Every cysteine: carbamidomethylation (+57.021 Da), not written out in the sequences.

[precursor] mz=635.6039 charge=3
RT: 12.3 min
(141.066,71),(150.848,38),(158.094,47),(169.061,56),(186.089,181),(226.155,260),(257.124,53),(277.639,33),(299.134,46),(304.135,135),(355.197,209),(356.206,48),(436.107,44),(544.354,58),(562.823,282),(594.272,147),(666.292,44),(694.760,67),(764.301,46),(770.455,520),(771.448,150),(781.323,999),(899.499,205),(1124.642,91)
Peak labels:
594.272	y11++
781.323	y15++
186.089	b2
257.124	b3
169.061	b2-NH3
158.094	a2
Candidates, best first:
1. ANASGSDDPEDAGSGENRR 60%
2. something else 40%

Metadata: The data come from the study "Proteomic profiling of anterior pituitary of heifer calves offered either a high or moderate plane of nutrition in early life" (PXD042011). Sample from Bos taurus. Experimental condition: material: anterior pituitary; treatment: high plane of nutrition; time: 21 weeks of age. Digestion of the proteins employed trypsin. Spectra were recorded on Q Exactive HF using HCD fragmentation.